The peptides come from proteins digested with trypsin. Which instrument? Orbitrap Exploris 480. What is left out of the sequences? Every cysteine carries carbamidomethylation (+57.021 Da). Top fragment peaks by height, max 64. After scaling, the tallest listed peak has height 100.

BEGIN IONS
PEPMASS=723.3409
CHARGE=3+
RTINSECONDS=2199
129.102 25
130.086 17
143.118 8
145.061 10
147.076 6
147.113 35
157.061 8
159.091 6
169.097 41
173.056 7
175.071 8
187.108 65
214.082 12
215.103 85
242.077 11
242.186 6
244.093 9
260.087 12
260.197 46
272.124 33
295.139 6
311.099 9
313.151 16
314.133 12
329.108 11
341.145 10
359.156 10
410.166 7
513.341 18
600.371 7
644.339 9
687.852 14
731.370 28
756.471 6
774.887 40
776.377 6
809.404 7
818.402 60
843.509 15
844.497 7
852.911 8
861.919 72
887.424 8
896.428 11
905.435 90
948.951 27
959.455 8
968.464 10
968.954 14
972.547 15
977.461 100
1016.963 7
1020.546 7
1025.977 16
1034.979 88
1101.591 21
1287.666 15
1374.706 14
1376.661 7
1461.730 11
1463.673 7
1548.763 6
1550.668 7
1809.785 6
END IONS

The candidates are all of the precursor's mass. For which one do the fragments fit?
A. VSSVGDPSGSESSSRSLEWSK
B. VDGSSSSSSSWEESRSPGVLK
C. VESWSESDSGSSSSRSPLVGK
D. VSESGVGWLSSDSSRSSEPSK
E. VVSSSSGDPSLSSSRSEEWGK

B - VDGSSSSSSSWEESRSPGVLK.

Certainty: 0.99
Fragment matches: 147.113 y1, 260.197 y2, 513.341 y5, 600.371 y6, 756.471 y7, 843.509 y8, 972.547 y9, 1101.591 y10, 1287.666 y11, 644.339 y11²⁺, 1374.706 y12, 687.852 y12²⁺, 1461.730 y13, 731.370 y13²⁺, 1548.763 y14, 774.887 y14²⁺, 818.402 y15²⁺, 861.919 y16²⁺, 905.435 y17²⁺, 948.951 y18²⁺, 977.461 y19²⁺, 1034.979 y20²⁺, 215.103 b2, 272.124 b3, 359.156 b4, 129.102 y1-H2O, 130.086 y1-NH3, 242.186 y2-H2O, 809.404 y15-H2O²⁺, 852.911 y16-H2O²⁺, 896.428 y17-H2O²⁺, 968.464 y19-H2O²⁺, 968.954 y19-NH3²⁺, 1025.977 y20-H2O²⁺, 341.145 b4-H2O, 187.108 a2, 145.061 internal GS, 147.076 internal SS-CO, 157.061 internal SS-H2O, 173.056 internal DG, 175.071 internal SS, 242.077 internal DGS-H2O, 260.087 internal DGS, 159.091 W immonium